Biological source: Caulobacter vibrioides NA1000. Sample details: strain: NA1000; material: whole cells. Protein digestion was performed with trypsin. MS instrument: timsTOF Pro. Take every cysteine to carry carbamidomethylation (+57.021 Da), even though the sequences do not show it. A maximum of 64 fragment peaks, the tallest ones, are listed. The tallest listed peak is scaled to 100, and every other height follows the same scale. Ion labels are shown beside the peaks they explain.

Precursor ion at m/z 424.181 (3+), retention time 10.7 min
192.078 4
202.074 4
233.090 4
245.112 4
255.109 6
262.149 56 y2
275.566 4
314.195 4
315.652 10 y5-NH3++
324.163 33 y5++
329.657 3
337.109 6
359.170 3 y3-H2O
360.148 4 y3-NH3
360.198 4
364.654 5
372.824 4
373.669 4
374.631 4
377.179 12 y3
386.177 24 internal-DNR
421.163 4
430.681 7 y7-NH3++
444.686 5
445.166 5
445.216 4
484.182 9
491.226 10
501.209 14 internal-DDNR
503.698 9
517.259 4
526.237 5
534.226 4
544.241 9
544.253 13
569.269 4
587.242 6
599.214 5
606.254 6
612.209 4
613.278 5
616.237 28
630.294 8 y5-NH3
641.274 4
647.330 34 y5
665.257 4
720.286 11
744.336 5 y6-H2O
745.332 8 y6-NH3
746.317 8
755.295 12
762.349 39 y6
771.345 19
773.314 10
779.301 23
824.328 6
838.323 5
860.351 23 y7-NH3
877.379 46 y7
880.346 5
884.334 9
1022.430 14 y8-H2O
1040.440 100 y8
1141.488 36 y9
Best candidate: ETYDDNRDSR
Probability correct: 0.99
Modifications: none | Elemental formula: C49H75N17O23 | Matched intensity: 60% | Backbone bonds with an ion: 7 of 9 | Protein: TonB-dependent outer membrane receptor (CCNA_01034, A0A0H3C8G9) | Location: 663-672 | Species: Caulobacter vibrioides | Neutral mass: 1269.521 Da